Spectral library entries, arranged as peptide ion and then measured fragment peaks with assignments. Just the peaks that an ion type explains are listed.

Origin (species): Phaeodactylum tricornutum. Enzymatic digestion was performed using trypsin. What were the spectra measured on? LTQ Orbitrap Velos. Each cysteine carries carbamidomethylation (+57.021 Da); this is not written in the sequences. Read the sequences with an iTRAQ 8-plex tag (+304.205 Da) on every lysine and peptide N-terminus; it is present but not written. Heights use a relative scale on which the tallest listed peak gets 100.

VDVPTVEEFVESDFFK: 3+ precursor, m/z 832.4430
102.055 23 immonium E
201.123 9 int(TV)
219.150 8 int(FV-CO)
229.118 17 int(VE)
247.144 6 int(FV)
259.092 34 int(EE)
305.210 19 cleaved tag
358.160 7 int(VEE)
376.186 7 int(EFV)
404.276 17 b1
427.219 12 int(PTVE)
451.315 69 y1
519.305 46 b2
556.261 15 int(PTVEE)
590.381 6 a3
598.383 46 y2
618.373 100 b3
745.448 31 y3
798.462 19 b5-H2O
816.473 32 b5
860.480 23 y4
915.540 44 b6
947.510 36 y5
1044.587 28 b7
1076.547 44 y6
1173.627 80 b8
1320.696 23 b9
ID confidence: 0.99

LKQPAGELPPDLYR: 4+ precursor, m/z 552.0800
136.076 8 immonium Y
141.102 3 int(PA-CO)
169.096 4 int(PA)
175.119 4 y1
226.118 6 int(QP)
332.177 4 y5(2+)
355.161 10 int(PAGE)
380.703 58 y6(2+)
417.295 5 b2-NH3(2+)
418.293 9 b1
425.797 16 b2(2+)
468.241 2 int(PAGEL)
489.827 68 b3(2+)
566.295 3 y4
573.871 14 b5(2+)
602.384 15 b6(2+)
663.345 45 y5
666.903 100 b7(2+)
723.447 35 b8(2+)
760.398 64 y6
873.485 4 y7
1059.543 8 y9
1227.636 3 y11
ID confidence: 0.99

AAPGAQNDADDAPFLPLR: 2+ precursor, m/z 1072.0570
155.081 3 int(PG)
175.119 21 y1
183.149 5 int(LP-CO)
211.144 5 int(LP)
217.133 4 int(PF-CO)
226.117 5 int(APG)
245.128 5 int(PF)
316.162 4 int(APF)
348.252 11 a1
354.176 7 int(PGAQ)
368.229 19 y3-NH3
376.246 100 b1
385.255 20 y3
419.290 15 a2
447.284 38 b2
468.215 3 int(PGAQN)
481.317 3 y4-NH3
498.340 5 y4
583.246 6 int(PGAQND)
601.354 3 b4
672.386 4 b5
725.439 4 y6-NH3
742.459 19 y6
796.479 4 y7-NH3
800.445 3 b6
813.496 92 y7
911.496 2 y8-NH3
928.522 27 y8
1043.541 4 y9
1114.586 22 y10
1212.609 3 y11-NH3
1229.611 4 y11
1343.656 4 y12
1471.719 3 y13
1599.760 6 y15
1696.824 17 y16
1767.865 5 y17
1838.906 8 b16-NH3
ID confidence: 0.99

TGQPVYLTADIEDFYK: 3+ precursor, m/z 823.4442
136.076 52 immonium Y
169.134 18 int(PV-CO)
173.092 4 int(TA)
197.128 9 int(PV)
201.123 9 int(DI-CO)
215.139 6 int(LT)
229.119 6 int(DI)
249.159 6 int(YL-CO)
277.155 5 int(YL)
288.119 19 int(TAD)
305.210 9 cleaved tag
358.162 7 int(DIE)
360.192 22 int(PVY)
401.204 12 int(LTAD)
406.257 7 b1
451.315 59 y1
463.279 7 b2
563.342 7 a3
591.337 100 b3
614.377 45 y2
688.388 4 b4
759.466 8 a5
761.447 28 y3
787.458 89 b5
876.472 33 y4
922.522 8 a6
950.521 65 b6
987.505 5 y5-H2O
1005.515 40 y5
1063.606 27 b7
1118.602 7 y6
1146.643 4 b8-H2O
1164.650 7 b8
1233.632 16 y7
1304.667 9 y8
1350.716 28 b10
1405.711 7 y9
ID confidence: 0.99